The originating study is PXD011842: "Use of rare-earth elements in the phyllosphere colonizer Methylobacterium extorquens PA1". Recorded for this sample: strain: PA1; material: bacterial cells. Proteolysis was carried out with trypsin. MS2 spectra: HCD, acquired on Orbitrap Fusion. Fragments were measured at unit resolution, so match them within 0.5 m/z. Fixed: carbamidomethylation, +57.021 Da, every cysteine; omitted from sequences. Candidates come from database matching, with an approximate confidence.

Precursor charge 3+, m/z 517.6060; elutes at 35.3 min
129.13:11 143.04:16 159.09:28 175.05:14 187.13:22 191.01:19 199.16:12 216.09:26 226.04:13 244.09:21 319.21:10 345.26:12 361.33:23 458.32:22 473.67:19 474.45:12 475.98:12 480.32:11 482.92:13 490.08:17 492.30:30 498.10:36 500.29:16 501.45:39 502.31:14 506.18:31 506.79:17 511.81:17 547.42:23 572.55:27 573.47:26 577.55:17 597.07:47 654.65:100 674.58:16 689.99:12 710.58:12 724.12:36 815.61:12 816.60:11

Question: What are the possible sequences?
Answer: NEDVNRLHDGLLR, high

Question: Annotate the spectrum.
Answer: 175.05 -> y1 | 710.58 -> y6 | 597.07 -> y10(2+) | 654.65 -> y11(2+) | 244.09 -> b2 | 490.08 -> b8(2+) | 458.32 -> y4 or b4 | 547.42 -> b9(2+) or y9(2+) | 511.81 -> precursor-H2O(3+)

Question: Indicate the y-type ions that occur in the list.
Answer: y1, y6, y10 and y11.

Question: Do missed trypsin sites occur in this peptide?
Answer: 1, after R6.

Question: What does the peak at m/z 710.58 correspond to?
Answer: m/z 710.58 = y6; the last 6 residues (HDGLLR), charge 1+.